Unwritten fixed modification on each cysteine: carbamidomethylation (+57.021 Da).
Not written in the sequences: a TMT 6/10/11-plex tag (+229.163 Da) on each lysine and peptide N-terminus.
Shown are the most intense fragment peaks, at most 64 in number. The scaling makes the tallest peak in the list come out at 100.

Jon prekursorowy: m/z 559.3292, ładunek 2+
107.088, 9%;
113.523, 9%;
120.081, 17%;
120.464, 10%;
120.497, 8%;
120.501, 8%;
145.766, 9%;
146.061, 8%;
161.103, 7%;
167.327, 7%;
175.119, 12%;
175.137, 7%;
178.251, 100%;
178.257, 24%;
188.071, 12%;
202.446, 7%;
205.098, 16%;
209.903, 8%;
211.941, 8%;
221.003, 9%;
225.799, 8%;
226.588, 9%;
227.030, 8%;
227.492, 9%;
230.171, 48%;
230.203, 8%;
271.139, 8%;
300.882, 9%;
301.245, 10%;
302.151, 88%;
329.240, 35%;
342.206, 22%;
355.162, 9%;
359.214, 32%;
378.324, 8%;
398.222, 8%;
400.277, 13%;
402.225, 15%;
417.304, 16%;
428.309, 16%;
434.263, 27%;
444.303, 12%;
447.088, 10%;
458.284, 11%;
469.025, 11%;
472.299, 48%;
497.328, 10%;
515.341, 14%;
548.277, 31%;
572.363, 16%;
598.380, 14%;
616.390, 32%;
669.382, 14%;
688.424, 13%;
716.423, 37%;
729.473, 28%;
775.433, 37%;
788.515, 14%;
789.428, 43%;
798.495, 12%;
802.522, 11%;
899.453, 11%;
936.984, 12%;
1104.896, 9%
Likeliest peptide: VVSTLSPW [0.99]
Monoisotopic mass: 1116.6382 Da | Mass error: +5.0 ppm | Share of listed intensity explained: 28% | Source protein: Phosphoribosylformylglycinamidine synthase (Dhaf_1471, B8FNZ8) | Species: Desulfitobacterium hafniense | Observed mass: 1116.644 Da | Order taken from the database: none
Ions assigned: 205.098 y1+; 230.171 intact tag; 301.245 a1+; 302.151 y2+; 329.240 b1+; 428.309 b2+; 497.328 b3-H2O+; 515.341 b3+; 598.380 b4-H2O+; 616.390 b4+; 729.473 b5+; 798.495 b6-H2O+

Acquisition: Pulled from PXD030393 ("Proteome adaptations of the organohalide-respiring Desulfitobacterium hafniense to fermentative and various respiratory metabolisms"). Species: Desulfitobacterium hafniense DCB-2. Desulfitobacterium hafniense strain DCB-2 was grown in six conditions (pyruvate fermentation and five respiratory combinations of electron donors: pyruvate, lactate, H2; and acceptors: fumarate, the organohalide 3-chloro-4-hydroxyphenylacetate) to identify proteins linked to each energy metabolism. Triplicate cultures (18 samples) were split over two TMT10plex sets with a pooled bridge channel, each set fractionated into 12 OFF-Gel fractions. Experimental condition: strain: DCB-2; material: cells; extract: OFF-Gel peptide fraction; fraction: 04. Digested with trypsin. Fragmentation by HCD; spectra measured on Orbitrap Fusion Lumos.